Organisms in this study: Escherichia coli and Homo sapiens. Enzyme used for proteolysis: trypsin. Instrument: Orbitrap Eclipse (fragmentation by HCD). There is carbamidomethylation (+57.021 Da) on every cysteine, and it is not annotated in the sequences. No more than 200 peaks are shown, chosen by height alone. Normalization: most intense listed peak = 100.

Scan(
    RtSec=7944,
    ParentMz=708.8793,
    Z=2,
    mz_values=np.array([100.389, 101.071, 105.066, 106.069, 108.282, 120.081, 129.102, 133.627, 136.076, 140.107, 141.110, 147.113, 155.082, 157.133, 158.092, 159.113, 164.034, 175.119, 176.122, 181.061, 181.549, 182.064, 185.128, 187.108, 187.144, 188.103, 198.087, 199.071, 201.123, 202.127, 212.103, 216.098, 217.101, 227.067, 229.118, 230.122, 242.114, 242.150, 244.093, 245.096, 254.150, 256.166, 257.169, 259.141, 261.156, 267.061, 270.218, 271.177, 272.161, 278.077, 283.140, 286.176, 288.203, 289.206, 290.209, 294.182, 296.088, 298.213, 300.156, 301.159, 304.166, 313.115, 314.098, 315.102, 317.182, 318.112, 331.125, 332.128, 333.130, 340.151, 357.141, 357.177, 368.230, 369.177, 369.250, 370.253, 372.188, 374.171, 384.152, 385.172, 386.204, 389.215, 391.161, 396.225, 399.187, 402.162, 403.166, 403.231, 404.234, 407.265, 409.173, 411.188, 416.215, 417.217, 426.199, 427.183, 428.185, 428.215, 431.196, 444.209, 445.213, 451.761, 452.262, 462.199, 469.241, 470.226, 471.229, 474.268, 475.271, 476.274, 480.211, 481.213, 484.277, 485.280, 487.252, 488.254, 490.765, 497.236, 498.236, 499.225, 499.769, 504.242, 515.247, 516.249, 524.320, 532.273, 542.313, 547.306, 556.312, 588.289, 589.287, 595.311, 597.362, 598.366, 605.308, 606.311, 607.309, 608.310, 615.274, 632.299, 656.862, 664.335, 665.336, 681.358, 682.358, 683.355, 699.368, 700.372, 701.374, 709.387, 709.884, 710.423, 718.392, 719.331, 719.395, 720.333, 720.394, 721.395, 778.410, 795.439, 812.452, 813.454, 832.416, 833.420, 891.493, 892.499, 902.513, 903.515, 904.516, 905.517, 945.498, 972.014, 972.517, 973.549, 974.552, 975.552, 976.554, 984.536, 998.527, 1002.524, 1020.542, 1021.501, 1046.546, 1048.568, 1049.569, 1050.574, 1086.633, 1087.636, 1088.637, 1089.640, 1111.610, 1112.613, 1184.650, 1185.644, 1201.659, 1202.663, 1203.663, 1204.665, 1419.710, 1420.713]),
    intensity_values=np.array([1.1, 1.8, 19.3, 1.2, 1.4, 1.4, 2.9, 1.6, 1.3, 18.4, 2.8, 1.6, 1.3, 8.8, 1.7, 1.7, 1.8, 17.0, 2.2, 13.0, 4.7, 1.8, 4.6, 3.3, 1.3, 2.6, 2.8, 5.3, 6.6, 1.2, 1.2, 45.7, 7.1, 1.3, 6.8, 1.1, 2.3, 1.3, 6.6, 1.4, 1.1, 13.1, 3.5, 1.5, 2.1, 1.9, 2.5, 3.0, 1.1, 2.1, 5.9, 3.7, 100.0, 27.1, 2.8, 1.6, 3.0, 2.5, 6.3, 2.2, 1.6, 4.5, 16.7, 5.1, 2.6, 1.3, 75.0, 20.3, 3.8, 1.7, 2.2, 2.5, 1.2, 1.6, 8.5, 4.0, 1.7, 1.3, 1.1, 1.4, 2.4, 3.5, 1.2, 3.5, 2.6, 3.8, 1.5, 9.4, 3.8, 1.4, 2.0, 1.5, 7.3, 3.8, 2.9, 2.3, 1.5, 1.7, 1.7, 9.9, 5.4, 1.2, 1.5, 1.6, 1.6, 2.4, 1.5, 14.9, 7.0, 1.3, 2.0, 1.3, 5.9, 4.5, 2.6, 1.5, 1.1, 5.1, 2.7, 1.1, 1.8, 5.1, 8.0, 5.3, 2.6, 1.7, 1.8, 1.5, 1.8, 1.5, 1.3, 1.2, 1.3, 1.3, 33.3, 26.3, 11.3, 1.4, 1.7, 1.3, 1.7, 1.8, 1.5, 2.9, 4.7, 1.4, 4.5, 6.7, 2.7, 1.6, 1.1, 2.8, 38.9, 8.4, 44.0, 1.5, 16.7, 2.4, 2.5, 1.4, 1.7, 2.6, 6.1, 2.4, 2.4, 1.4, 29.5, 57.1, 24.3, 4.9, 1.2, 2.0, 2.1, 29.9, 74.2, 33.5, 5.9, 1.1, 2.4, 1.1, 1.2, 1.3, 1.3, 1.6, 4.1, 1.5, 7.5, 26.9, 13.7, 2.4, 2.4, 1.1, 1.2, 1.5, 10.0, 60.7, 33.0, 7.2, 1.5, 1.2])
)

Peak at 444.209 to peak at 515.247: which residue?
The gap equals 71.038 and corresponds to alanine (A), which has a residue mass of 71.037.

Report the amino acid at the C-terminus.
Arginine [R].

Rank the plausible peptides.
SQDLAK[+56.0262]IMADIR [90%]

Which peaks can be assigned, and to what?
101.071 is immonium Q, 157.133 is int. LA-CO, 158.092 is y1-NH3, 175.119 is y1, 176.122 is y1 isotope, 185.128 is int. LA, 188.103 is a2, 198.087 is b2-H2O, 199.071 is b2-NH3, 201.123 is int. DL-CO, 202.127 is int. DL-CO isotope, 216.098 is b2, 217.101 is b2 isotope, 229.118 is int. DL, 230.122 is int. DL isotope, 244.093 is int. QD, 245.096 is int. QD isotope, 256.166 is int. AK[+56.0262], 257.169 is int. AK[+56.0262] isotope, 270.218 is int. K[+56.0262]I-CO, 271.177 is y2-NH3, 288.203 is y2, 289.206 is y2 isotope, 290.209 is y2 2nd isotope, 298.213 is int. K[+56.0262]I, 300.156 is int. DLA, 301.159 is int. DLA isotope, 313.115 is b3-H2O, 314.098 is b3-NH3, 315.102 is b3-NH3 isotope, 318.112 is int. MAD, 331.125 is b3, 332.128 is b3 isotope, 333.130 is b3 2nd isotope, 357.177 is int. QDL, 369.250 is int. LAK[+56.0262], 370.253 is int. LAK[+56.0262] isotope, 386.204 is y3-NH3, 403.231 is y3, 404.234 is y3 isotope, 416.215 is a4, 417.217 is a4 isotope, 426.199 is b4-H2O, 427.183 is b4-NH3, 428.215 is int. QDLA, 431.196 is int. IMAD, 444.209 is b4, 445.213 is b4 isotope, 451.761 is y7 2+, 474.268 is y4, 475.271 is y4 isotope, 476.274 is y4 2nd isotope, 484.277 is int. DLAK[+56.0262], 487.252 is a5, 488.254 is a5 isotope, 497.236 is b5-H2O, 498.236 is b5-H2O isotope, 515.247 is b5, 516.249 is b5 isotope, 605.308 is y5, 606.311 is y5 isotope, 607.309 is y5 2nd isotope, 608.310 is y5 3rd isotope, 681.358 is b6-H2O, 699.368 is b6, 700.372 is parent-NH3 2+, 718.392 is y6, 812.452 is b7, 902.513 is y7, 973.549 is y8, 1086.633 is y9, 1201.659 is y10

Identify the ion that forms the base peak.
The signal at m/z 288.203 is annotated y2: the last 2 residues (IR), charge 1+.